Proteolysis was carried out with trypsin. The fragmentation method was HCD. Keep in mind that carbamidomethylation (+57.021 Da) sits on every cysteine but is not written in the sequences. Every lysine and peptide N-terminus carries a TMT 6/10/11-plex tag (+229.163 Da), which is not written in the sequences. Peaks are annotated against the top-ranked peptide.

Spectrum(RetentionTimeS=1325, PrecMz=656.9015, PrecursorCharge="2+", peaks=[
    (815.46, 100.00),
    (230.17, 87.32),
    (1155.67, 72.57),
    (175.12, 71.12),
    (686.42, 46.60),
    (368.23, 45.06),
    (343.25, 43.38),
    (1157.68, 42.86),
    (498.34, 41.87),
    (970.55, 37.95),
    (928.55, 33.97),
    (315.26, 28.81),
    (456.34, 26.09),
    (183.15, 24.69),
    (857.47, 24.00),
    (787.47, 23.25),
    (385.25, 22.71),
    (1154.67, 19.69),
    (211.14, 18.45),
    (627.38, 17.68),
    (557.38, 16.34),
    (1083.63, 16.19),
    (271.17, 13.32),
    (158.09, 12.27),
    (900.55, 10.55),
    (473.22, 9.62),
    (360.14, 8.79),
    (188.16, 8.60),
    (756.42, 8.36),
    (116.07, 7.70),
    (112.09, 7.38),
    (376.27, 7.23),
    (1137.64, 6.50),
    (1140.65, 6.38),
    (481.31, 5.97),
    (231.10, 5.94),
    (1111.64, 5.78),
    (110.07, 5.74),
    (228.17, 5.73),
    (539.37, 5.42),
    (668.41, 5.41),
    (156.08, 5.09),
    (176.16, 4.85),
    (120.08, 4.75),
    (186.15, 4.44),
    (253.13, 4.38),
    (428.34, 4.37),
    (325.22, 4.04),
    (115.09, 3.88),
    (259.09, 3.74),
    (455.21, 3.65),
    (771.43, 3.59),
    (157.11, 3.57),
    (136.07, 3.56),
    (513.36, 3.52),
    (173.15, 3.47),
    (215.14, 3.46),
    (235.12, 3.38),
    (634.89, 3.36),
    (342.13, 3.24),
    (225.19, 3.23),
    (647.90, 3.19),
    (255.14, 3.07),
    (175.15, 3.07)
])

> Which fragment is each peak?
175.12 (y1); 385.25 (y3); 498.34 (y4); 627.38 (y5); 756.42 (y6); 857.47 (y7); 970.55 (y8); 343.25 (b1); 456.34 (b2); 557.38 (b3); 686.42 (b4); 815.46 (b5); 928.55 (b6); 157.11 (y1-H2O); 158.09 (y1-NH3); 271.17 (y2-NH3); 368.23 (y3-NH3); 481.31 (y4-NH3); 539.37 (b3-H2O); 668.41 (b4-H2O); 315.26 (a1); 428.34 (a2); 787.47 (a5); 900.55 (a6); 647.90 (precursor-H2O^2+); 183.15 (LP-CO internal); 211.14 (LP internal); 215.14 (LT internal); 231.10 (TE internal); 259.09 (EE internal); 342.13 (TEE-H2O internal); 360.14 (TEE internal); 473.22 (LTEE internal); 112.09 (immonium R-NH3); 230.17 (cleaved tag)

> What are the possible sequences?
#1 LLTEELPLR (99%)

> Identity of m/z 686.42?
At m/z 686.42 the ion is b4, which denotes the first 4 residues (LLTE), charge 1+.